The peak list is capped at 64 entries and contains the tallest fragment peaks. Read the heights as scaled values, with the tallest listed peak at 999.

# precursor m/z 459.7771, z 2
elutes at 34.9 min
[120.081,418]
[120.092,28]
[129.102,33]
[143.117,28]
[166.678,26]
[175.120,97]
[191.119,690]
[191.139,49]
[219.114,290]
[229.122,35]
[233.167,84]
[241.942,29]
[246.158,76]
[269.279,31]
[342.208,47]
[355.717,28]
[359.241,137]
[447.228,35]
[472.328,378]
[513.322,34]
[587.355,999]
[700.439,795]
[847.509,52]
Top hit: AFIDILAR, firm, 99%
PTMs: none; Formula: C43H71N11O11; Share of listed intensity explained: 92%; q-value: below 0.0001; Residues whose order the peaks leave open: none
Peak annotations:
[120.081,418] "F immonium"
[120.092,28] "none"
[129.102,33] "none"
[143.117,28] "none"
[166.678,26] "none"
[175.120,97] "y1"
[191.119,690] "a2"
[191.139,49] "none"
[219.114,290] "b2"
[229.122,35] "int ID"
[233.167,84] "none"
[241.942,29] "none"
[246.158,76] "y2"
[269.279,31] "none"
[342.208,47] "y6-NH3^2+"
[355.717,28] "none"
[359.241,137] "y3"
[447.228,35] "b4"
[472.328,378] "y4"
[513.322,34] "none"
[587.355,999] "y5"
[700.439,795] "y6"
[847.509,52] "y7"

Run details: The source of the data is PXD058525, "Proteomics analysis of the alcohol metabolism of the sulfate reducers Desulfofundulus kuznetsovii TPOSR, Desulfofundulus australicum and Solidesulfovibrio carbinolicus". Sample conditions: material: cells; genotype: wild type; treatment: electron donor: methanol; dose: 20 mM; medium: sulfate basal medium with cobalt and vitamin B12; time: mid-exponential phase. Proteolysis was carried out with trypsin. Which instrument and fragmentation? Orbitrap Exploris 480 and HCD.